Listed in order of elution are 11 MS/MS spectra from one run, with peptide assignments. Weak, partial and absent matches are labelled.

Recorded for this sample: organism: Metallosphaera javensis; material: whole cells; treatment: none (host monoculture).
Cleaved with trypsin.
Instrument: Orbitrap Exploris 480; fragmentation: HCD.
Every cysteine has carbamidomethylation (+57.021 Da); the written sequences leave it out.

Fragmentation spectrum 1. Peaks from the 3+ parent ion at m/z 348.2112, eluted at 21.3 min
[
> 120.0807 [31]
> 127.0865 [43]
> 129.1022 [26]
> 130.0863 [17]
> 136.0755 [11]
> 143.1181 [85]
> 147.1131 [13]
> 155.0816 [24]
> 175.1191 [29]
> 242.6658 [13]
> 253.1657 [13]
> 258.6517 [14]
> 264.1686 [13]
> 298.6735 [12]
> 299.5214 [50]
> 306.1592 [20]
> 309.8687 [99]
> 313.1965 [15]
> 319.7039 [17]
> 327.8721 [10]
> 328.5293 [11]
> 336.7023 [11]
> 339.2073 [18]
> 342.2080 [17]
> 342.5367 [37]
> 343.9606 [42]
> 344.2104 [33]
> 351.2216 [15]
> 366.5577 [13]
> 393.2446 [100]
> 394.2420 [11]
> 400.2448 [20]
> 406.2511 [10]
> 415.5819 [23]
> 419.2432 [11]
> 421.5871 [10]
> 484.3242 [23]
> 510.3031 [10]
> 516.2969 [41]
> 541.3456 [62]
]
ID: DK[+14.0157]LRPIMR
Match probability: 0.55
Alternative assignments: D[+14.0157]KLRPIMR [0.35]
Assigned peaks (first sequence): 393.2446 [y6^2+]; 309.8687 [y7^3+]; 516.2969 [y4]; 342.5367 [prec-17^3+]; 175.1191 [y1]; 306.1592 [y2]; 342.2080 [prec-18^3+]; 258.6517 [y4^2+]; 264.1686 [b4^2+]; 336.7023 [y5^2+]; 419.2432 [y3]; 510.3031 [b4-17]

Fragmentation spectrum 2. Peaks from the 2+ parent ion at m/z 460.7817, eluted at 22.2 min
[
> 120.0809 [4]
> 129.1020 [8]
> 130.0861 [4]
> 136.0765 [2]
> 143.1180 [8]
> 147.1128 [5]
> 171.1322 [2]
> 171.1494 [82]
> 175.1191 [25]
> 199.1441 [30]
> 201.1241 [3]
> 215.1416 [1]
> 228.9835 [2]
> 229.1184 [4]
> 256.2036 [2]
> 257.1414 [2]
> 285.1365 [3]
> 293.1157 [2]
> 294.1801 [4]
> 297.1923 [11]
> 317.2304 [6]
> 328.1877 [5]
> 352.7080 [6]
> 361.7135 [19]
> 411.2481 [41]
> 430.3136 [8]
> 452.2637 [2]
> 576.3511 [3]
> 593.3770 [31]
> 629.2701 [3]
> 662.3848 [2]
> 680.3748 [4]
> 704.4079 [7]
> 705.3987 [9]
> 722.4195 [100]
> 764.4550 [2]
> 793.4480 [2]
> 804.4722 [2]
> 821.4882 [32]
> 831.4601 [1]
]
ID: VVEYLK[+14.0157]R
Match probability: 0.90
Alternative assignments: none close
Assigned peaks: 722.4195 [y5]; 171.1494 [a2]; 411.2481 [y6^2+]; 821.4882 [y6]; 593.3770 [y4]; 199.1441 [b2]; 175.1191 [y1]; 361.7135 [y5^2+]; 297.1923 [y4^2+]; 705.3987 [y5-17]; 430.3136 [y3]; 704.4079 [y5-18]; 317.2304 [y2]; 352.7080 [y5-18^2+]; 328.1877 [b3]; 229.1184 [int(VE)]; 201.1241 [int(VE-28)]; 576.3511 [y4-17]; 452.2637 [prec-17^2+]; 256.2036 [int(LK[+14.0157])]; 136.0765 [imm Y]; 293.1157 [int(EY)]

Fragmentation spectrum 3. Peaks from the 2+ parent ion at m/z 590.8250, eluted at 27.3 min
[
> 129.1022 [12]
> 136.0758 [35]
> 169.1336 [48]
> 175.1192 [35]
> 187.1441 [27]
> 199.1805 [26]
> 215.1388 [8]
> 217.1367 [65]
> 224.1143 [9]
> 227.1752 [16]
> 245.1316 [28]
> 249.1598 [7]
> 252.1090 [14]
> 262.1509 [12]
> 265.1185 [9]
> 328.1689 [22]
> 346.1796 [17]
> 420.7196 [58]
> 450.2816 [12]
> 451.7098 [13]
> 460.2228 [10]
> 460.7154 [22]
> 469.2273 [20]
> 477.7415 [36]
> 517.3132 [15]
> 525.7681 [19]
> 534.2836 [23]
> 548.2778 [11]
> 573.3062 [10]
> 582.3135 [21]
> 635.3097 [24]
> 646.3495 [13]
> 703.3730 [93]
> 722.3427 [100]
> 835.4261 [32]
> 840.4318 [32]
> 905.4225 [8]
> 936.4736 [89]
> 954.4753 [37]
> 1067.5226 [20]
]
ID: ILNHGEASAIR
Match probability: 0.99
Alternative assignments: none close
Assigned peaks: 703.3730 [y7]; 420.7196 [y8^2+]; 954.4753 [y9]; 477.7415 [y9^2+]; 175.1192 [y1]; 840.4318 [y8]; 199.1805 [a2]; 534.2836 [y10^2+]; 582.3135 [prec-17^2+]; 469.2273 [y9-17^2+]; 525.7681 [y10-17^2+]; 227.1752 [b2]; 517.3132 [y5]; 252.1090 [int(NH)]; 646.3495 [y6]; 224.1143 [int(NH-28)]

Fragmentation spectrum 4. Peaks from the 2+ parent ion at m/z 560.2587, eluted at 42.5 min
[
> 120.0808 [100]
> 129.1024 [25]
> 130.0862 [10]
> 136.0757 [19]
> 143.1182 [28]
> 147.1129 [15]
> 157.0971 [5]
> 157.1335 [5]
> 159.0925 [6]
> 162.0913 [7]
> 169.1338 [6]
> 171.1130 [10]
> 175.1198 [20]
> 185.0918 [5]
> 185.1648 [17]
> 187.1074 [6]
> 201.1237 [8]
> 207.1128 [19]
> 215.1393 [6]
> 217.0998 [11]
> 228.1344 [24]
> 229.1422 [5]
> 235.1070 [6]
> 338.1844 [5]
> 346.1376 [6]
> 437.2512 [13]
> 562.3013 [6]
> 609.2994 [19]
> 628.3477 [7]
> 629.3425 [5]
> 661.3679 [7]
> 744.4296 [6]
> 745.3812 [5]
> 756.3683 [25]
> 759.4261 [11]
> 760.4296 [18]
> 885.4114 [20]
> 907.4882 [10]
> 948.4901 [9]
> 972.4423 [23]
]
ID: FSEFGN[+0.9840]VYR
Match probability: 0.98
Alternative assignments: none close
Assigned peaks: 120.0808 [imm F]; 756.3683 [y6]; 972.4423 [y8]; 885.4114 [y7]; 175.1198 [y1]; 609.2994 [y5]; 207.1128 [a2]; 136.0757 [imm Y]; 437.2512 [y3]; 217.0998 [b2-18]; 346.1376 [b3-18]; 235.1070 [b2]; 338.1844 [y2]

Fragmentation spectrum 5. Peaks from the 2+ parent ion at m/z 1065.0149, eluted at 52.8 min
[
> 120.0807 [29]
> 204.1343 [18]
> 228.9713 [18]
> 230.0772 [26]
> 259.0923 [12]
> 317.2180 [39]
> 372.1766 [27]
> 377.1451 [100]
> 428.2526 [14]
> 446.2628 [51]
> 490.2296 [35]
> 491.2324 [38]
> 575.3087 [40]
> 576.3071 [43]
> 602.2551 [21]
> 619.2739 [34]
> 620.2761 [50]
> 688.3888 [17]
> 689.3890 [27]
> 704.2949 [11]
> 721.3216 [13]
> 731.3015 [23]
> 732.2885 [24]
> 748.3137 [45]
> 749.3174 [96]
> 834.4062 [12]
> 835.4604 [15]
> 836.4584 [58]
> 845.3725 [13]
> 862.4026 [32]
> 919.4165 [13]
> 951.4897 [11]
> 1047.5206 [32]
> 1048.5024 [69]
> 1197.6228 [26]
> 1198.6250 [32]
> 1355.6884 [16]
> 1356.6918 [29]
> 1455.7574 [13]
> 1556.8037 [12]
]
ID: AEGPM[+15.9949]ATVGTPGEGVQN[+0.9840]VIER
Match probability: 0.30
Alternative assignments: AEGPM[+15.9949]ATVGTPGEGVQ[+0.9840]NVIER [0.15]; something unlisted [0.55]
Assigned peaks (first sequence): 1198.6250 [y11]; 1356.6918 [y13]; 1455.7574 [y14]; 1556.8037 [y15]

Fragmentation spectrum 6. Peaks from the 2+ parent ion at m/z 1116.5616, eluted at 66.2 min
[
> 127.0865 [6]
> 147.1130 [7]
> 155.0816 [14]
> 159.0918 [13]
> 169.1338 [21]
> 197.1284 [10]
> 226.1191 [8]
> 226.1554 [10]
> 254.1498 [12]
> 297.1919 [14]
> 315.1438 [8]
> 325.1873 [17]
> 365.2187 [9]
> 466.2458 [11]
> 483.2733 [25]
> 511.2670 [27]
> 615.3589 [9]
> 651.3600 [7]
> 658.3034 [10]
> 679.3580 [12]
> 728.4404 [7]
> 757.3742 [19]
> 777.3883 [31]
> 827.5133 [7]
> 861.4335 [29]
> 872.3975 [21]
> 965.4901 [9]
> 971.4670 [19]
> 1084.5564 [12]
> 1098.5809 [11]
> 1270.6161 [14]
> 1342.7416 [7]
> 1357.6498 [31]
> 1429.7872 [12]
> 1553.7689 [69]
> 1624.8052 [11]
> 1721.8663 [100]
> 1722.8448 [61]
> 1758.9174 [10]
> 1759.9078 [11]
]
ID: WAGPVPAPVSGEIVDVN[-17.0265]GEVEK
Match probability: 0.70
Alternative assignments: something unlisted [0.30]
Assigned peaks: 1721.8663 [y17]; 1553.7689 [y15]; 1357.6498 [y13]; 777.3883 [y15^2+]; 861.4335 [y17^2+]; 511.2670 [b5]; 483.2733 [a5]; 169.1338 [int(PV-28)]; 872.3975 [y8]; 757.3742 [y7]; 971.4670 [y9]; 325.1873 [int(AGPV)]; 155.0816 [int(GP)]; 1270.6161 [y12]; 159.0918 [imm W]; 679.3580 [b7]; 1084.5564 [y10]; 254.1498 [int(GPV)]; 1624.8052 [y16]; 658.3034 [y6]; 197.1284 [int(PV)]; 365.2187 [int(PVPA)]; 315.1438 [b3]; 226.1191 [int(AGP)]; 147.1130 [y1]; 651.3600 [a7]; 127.0865 [int(GP-28)]

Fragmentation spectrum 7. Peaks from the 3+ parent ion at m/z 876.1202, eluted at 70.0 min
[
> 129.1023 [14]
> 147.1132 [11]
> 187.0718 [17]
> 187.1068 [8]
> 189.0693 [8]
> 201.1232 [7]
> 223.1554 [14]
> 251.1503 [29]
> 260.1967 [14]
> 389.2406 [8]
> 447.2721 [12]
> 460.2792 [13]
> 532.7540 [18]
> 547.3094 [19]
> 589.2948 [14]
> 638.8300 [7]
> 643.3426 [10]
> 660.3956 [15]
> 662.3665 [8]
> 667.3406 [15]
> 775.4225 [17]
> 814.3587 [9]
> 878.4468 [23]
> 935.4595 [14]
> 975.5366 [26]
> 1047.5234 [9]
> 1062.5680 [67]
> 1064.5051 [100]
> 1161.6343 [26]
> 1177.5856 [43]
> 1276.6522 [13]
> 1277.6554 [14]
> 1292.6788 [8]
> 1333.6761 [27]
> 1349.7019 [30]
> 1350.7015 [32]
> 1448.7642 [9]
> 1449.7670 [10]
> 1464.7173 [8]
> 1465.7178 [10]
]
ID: HLPVTNSN[+0.9840]GEIVGMISVTDLSAELK as its M+1 isotope
Match probability: 0.90
Alternative assignments: none close
Assigned peaks: 1062.5680 [y10]; 251.1503 [b2]; 975.5366 [y9]; 547.3094 [y5]; 775.4225 [y7]; 660.3956 [y6]; 260.1967 [y2]; 223.1554 [a2]; 129.1023 [y1-18]; 460.2792 [y4]; 447.2721 [b4]; 147.1132 [y1]; 662.3665 [b6]; 389.2406 [y3]

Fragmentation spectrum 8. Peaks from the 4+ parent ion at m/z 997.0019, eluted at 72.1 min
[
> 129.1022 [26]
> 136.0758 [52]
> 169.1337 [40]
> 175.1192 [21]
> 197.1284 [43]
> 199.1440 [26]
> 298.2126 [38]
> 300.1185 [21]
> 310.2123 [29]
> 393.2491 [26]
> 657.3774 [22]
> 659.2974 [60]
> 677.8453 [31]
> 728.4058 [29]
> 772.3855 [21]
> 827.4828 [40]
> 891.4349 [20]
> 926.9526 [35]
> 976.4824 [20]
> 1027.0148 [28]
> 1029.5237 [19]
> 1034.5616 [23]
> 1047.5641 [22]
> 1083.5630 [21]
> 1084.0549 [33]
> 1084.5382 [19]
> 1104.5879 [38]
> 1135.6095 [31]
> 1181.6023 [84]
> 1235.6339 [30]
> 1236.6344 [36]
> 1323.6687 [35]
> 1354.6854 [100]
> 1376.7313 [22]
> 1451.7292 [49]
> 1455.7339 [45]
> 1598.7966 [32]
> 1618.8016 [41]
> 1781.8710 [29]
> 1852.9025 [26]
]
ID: not identified

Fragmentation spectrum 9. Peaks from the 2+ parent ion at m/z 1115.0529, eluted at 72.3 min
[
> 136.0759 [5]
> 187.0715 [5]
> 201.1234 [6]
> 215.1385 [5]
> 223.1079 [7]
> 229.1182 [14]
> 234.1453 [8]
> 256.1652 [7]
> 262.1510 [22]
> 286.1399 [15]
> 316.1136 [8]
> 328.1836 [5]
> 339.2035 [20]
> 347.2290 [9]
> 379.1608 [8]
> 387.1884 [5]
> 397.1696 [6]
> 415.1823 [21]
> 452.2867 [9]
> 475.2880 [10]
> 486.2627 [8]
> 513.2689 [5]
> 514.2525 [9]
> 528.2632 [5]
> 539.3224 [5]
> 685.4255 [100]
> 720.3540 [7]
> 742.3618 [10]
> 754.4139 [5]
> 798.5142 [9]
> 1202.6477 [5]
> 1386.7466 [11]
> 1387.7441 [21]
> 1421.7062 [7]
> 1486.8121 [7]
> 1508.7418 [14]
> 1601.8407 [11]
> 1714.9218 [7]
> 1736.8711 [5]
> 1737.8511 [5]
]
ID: SYQIDISGTTETLVTLEDSR as its M+1 isotope
Match probability: 0.90
Alternative assignments: none close
Assigned peaks: 262.1510 [y2]; 1508.7418 [b14]; 379.1608 [b3]; 720.3540 [b6]; 1421.7062 [y13]; 223.1079 [a2]; 1736.8711 [y16]; 136.0759 [imm Y]

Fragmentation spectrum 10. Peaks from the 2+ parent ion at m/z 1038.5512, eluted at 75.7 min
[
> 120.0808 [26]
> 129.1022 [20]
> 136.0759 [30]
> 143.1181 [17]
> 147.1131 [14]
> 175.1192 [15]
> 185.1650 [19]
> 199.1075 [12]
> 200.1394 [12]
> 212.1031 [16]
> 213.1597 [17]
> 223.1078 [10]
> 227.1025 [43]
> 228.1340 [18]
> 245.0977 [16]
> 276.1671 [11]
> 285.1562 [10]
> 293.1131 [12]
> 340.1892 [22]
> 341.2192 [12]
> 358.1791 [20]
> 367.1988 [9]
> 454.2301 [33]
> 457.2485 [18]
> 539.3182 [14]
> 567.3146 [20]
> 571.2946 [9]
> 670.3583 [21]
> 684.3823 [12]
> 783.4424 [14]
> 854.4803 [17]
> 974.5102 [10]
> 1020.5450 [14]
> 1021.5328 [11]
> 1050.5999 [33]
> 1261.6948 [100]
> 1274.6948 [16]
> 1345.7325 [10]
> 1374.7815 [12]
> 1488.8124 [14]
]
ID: VIVDSDTASDDTIAILLASR as its M+1 isotope
Match probability: 0.60
Alternative assignments: something unlisted [0.40]
Assigned peaks: 185.1650 [a2]; 213.1597 [b2]; 1274.6948 [y12]; 175.1192 [y1]; 1345.7325 [y13]

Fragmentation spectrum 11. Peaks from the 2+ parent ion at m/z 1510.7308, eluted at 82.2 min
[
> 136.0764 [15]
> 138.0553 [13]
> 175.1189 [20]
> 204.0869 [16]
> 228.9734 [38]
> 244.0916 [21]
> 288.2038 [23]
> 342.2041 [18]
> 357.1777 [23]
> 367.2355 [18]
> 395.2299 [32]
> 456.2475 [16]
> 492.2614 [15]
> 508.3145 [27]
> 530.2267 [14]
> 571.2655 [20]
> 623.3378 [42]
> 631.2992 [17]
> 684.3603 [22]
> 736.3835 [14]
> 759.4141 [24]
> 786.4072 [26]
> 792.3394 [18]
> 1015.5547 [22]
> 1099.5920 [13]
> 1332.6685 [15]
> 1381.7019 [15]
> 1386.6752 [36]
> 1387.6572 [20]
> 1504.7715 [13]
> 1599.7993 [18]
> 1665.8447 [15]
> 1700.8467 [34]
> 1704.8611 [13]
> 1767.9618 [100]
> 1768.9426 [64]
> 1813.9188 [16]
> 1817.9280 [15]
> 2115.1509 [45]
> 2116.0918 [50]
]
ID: DAGLVDILSFCYGLSETDVQ[+0.9840]VLMGLM[+15.9949]R as its M+1 isotope
Match probability: 0.75
Alternative assignments: DAGLVDILSFCYGLSETDVQVLMGLM[+15.9949]R as its M+2 isotope [0.05]; something unlisted [0.20]
Assigned peaks (first sequence): 357.1777 [b4]; 684.3603 [b7]; 244.0916 [b3]; 175.1189 [y1]; 571.2655 [b6]; 456.2475 [b5]; 136.0764 [imm Y]; 1665.8447 [y15]; 492.2614 [y4]; 736.3835 [y6]